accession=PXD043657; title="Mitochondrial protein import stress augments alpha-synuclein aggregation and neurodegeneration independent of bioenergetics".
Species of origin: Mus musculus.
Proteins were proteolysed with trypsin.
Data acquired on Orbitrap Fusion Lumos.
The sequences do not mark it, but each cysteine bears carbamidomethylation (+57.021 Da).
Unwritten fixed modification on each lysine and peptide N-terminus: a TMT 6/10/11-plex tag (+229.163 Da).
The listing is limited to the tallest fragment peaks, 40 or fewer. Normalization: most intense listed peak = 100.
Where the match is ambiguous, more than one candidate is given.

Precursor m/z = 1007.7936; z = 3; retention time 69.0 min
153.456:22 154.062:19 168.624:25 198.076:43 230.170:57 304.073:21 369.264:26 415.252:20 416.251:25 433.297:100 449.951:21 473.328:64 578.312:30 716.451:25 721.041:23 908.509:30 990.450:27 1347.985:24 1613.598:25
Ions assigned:
y2 +PK: 473.328
y5 +GVS: 716.451
b2 +NA: 415.252
b3 +Y: 578.312
intact tag: 230.170
Likeliest peptide: NAYNQGLECDHGDEEGGDDGVSPK 60%; alternatively other 40%